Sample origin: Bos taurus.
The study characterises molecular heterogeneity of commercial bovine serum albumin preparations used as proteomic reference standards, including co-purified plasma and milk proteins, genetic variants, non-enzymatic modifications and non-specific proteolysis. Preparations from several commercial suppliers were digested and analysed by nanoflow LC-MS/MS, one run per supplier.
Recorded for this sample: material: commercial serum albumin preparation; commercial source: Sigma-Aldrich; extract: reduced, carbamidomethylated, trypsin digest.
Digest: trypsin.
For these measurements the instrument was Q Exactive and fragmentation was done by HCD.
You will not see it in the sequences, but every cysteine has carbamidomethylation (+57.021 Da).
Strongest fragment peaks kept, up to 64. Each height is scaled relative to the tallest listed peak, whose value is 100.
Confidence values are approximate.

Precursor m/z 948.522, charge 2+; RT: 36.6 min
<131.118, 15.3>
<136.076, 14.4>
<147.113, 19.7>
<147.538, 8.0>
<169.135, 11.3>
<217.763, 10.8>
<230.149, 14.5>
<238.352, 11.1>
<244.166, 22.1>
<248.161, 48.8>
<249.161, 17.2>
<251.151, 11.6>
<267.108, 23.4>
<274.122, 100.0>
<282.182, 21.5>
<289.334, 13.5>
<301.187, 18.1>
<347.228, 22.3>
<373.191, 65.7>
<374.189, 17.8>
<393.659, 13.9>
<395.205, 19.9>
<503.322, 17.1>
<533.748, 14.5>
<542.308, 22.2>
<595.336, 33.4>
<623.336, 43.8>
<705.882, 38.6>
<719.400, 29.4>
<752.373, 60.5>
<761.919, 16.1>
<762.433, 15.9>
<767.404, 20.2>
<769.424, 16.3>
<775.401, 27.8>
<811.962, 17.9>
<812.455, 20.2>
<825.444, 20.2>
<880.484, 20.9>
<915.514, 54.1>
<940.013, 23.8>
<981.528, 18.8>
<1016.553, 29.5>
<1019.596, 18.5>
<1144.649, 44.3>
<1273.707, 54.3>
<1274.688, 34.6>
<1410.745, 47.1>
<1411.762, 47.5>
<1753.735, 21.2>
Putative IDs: {"LCVLHEKTPVSEK[Formyl]VTK": "85%"}
Molecular formula: C83H142N22O26S | Intensity explained: 67% | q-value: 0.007 | Taxon: Bos taurus | Neutral mass: 1895.029 Da | Order taken from the database: L1-C2, P9-V10, S11-E12
Annotation: 147.11 = y1; 248.16 = y2; 347.23 = y3; 503.32 = y4; 719.40 = y6; 915.51 = y8; 1016.55 = y9; 1144.65 = y10; 1273.71 = y11; 1410.75 = y12; 705.88 = y12(2+); 762.43 = y13(2+); 811.96 = y14(2+); 274.12 = b2; 373.19 = b3; 623.34 = b5; 752.37 = b6; 880.48 = b7; 981.53 = b8; 775.40 = b13(2+); 230.15 = y2-H2O; 595.34 = a5; 940.01 = precursor-NH3(2+); 251.15 = internal-LH; 267.11 = internal-HE; 395.21 = internal-HEK